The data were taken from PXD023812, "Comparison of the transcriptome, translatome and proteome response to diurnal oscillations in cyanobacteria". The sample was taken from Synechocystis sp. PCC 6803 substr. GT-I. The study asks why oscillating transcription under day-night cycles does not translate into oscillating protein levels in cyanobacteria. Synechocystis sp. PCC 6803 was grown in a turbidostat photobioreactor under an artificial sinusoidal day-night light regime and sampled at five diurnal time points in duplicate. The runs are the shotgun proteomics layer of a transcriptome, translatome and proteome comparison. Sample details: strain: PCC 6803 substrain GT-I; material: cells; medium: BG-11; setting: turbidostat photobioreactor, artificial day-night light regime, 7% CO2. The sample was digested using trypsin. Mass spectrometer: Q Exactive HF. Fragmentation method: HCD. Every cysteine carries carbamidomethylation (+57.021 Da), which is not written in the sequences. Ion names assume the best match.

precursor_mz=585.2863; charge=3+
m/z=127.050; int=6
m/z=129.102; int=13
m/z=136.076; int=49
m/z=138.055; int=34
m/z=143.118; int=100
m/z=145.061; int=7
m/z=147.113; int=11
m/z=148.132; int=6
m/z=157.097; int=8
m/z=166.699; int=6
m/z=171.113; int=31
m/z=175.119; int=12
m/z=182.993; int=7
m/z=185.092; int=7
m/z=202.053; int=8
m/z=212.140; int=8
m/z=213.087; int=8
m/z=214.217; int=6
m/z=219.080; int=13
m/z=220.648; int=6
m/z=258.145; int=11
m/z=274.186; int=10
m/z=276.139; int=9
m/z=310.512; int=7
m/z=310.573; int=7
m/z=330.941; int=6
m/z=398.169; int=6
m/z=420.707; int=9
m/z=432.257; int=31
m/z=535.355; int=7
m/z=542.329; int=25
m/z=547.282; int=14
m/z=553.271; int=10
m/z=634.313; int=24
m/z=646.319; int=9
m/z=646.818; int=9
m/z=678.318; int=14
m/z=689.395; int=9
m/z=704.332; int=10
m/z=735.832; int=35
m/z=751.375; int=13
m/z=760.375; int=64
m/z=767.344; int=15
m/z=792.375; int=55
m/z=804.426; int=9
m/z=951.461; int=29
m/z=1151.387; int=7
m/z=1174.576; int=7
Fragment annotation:
m/z 147.11: y1
m/z 432.26: y3
m/z 751.38: y6
m/z 678.32: y11 2+
m/z 735.83: y12 2+
m/z 792.38: y13 2+
m/z 171.11: b2
m/z 129.10: y1-H2O
m/z 646.32: y11-CH4SO 2+
m/z 760.38: y13-CH4SO 2+
m/z 143.12: a2
m/z 646.82: y11-CH4SO 2+ M+1
Peptide call: AVLDSM(+15.99)ELQM(+15.99)TAERK
Est. probability: 0.90
PTMs: oxidation on M6 and oxidation on M10
Calculated mass: 1752.8386 Da
Share of listed intensity explained: 48%
Bonds covered: 6 of 14
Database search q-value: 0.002
Species: Synechocystis sp.
Measured neutral mass: 1752.837 Da
Stretches of unproven order: A1-V2, S5-Q9, M10-A12, E13-R14
Probably mixed in: AM(+15.99)M(+15.99)DFPAVQK (2+, m/z 585.27): b2 219.08, y5 542.33, y6 689.40, y7 804.43, y8 951.46